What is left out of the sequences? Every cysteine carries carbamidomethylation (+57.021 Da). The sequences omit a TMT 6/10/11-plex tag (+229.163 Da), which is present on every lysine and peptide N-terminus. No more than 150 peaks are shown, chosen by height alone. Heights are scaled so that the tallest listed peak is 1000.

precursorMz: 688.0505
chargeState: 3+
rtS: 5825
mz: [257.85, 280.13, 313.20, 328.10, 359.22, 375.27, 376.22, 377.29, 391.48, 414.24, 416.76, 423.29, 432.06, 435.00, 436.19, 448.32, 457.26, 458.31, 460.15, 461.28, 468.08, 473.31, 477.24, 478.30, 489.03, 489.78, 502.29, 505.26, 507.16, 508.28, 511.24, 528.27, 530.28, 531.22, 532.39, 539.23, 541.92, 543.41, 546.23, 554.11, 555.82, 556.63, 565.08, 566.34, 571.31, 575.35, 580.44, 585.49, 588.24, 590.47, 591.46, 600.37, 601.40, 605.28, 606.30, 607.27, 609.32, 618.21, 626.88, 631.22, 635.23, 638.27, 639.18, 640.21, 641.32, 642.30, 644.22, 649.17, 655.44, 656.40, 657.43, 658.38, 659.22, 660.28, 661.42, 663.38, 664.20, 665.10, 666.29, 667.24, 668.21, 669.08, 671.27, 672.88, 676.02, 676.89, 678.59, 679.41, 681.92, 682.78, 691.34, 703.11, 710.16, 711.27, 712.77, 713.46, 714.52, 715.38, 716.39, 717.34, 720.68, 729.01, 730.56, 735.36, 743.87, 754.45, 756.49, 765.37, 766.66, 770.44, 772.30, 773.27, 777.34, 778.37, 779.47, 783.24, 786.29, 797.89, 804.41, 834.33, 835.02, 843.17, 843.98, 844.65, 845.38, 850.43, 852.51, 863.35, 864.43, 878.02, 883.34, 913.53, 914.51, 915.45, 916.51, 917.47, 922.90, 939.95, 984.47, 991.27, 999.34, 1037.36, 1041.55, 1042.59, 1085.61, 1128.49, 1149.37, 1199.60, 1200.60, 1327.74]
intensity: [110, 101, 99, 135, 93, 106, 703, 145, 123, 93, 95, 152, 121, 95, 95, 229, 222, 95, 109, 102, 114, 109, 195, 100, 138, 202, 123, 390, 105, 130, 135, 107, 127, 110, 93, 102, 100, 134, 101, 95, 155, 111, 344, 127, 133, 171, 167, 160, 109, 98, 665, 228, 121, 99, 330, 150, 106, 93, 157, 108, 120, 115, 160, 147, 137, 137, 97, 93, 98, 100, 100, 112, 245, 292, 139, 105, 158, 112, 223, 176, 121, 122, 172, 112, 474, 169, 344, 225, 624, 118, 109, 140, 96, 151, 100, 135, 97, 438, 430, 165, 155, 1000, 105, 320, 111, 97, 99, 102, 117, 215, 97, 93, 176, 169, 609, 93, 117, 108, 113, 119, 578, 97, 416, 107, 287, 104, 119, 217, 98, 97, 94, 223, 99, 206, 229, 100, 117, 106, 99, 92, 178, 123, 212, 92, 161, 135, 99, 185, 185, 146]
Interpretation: LLEQSIQSAQETEK (prob. 0.99)
Backbone bonds with an ion: 9 of 13 | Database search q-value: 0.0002 | Source protein: Dystrophin (DMD, P11532) | Measured neutral mass: 2061.130 Da
Fragment assignments:
y1 376.22
y1 isotope 377.29
y2 505.26
y7 2+ 511.24
b8 2+ 565.08
y8 2+ 575.35
b9-H2O 2+ 591.46
b9 2+ 600.37
y3 606.30
y3 isotope 607.27
prec-H2O 3+ 681.92
b4 713.46
b11 2+ 729.01
y4 735.36
b12 2+ 779.47
b13-H2O 2+ 835.02
b13 2+ 843.98
y5-H2O 845.38
y5 863.35
y5 isotope 864.43
b6 913.53
b6 isotope 914.51
b7 1041.55
b7 isotope 1042.59
b9 1199.60
b10 1327.74

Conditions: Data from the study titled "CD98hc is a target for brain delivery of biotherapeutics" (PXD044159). Species: Homo sapiens. Digestion of the proteins employed trypsin. Run on Orbitrap Fusion, fragmented with CID. MS2 resolution: low (0.5 m/z tolerance).